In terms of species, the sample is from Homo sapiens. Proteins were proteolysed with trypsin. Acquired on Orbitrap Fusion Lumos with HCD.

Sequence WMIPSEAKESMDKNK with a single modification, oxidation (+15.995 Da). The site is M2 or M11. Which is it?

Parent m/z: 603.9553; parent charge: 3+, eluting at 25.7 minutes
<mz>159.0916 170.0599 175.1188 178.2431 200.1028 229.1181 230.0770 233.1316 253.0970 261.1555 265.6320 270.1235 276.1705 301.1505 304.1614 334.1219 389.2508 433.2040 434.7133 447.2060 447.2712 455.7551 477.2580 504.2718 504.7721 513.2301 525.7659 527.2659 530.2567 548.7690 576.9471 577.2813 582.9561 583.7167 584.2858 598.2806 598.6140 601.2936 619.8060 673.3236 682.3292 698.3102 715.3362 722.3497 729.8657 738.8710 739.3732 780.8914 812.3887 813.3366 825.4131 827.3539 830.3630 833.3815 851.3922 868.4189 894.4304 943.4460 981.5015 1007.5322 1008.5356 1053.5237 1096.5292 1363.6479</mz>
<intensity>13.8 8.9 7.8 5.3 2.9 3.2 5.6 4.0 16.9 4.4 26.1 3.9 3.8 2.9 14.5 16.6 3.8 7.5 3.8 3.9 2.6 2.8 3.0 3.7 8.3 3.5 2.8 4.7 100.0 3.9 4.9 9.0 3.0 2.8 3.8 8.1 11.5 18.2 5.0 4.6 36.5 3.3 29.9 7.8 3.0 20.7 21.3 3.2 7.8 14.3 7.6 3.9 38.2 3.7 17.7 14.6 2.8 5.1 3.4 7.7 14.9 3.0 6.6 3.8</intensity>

Supporting ion data: y12++ at 682.3292, y13++ at 738.8710 and y7+ at 851.3922. Fit: M2, not M11. Answer: M2 (WM(ox)IPSEAKESMDKNK).

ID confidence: 99%
Peak annotations:
159.09	imm. W
261.16	y2+
270.12	b2-CH4SO+
334.12	b2+
389.25	y3+
447.21	b3+
504.27	y4+
525.77	y9++
598.28	precursor-NH3+++
598.61	precursor-NH3+++ M+1
673.32	y12-H2O++
682.33	y12++
722.35	y6+
729.87	y13-H2O++
738.87	y13++
739.37	y13++ M+1
812.39	y14++
833.38	y7-H2O+
851.39	y7+
1363.65	y12+